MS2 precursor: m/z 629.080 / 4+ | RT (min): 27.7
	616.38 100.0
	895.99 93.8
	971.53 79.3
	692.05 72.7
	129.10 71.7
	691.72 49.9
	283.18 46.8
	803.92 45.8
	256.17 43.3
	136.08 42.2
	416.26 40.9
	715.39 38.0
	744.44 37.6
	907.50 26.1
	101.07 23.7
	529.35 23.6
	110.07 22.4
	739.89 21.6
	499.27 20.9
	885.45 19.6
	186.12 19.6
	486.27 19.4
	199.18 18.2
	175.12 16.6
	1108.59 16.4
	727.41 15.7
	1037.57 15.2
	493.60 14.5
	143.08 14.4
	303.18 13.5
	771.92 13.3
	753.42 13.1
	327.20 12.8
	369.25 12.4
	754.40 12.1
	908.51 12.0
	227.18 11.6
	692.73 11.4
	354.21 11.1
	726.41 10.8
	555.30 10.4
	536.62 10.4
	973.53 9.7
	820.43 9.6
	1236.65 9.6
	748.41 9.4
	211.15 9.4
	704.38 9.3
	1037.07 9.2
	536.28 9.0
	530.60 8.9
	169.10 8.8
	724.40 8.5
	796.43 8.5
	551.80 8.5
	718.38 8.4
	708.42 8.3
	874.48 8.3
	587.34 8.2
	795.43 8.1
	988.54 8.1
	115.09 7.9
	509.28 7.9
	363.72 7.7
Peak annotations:
616.38 → y5
803.92 → b13++
136.08 → imm. Y
416.26 → y3
715.39 → b6-NH3
744.44 → y6
907.50 → y7
101.07 → imm. Q
529.35 → y4
739.89 → b12++
885.45 → b14++
175.12 → y1
727.41 → y6-NH3
493.60 → b12+++
303.18 → y2
536.62 → b13+++ 13C
704.38 → b11++
536.28 → b13+++
509.28 → y8-H2O++
363.72 → y6-H2O++
Best candidate: KLLDYVKREDM(ox)AQYQSLIQR
Estimated probability: 90%
Modified residues: oxidation on M11 | Intensity explained: 37% | Backbone bonds with an ion: 9 of 19 | Taxon: Akkermansia muciniphila | Neutral mass: 2512.291 Da | Order taken from the database: K1-M11
Another precursor seems to contribute: AAIIAPGKPSVTAVQHPGVMAVIER [z=4] - b2 143.08, b3 256.17, b4 369.25, y9 971.53, y10 1108.59, y11 1236.65

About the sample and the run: Biological source: Akkermansia muciniphila ATCC BAA-835. Experimental condition: strain: MucT (ATCC BAA-835); material: cells; medium: basal medium; treatment: vehicle control; time: 12 h. The digesting enzyme was trypsin. Instrument used: Orbitrap Exploris 480. Fragmentation used: HCD.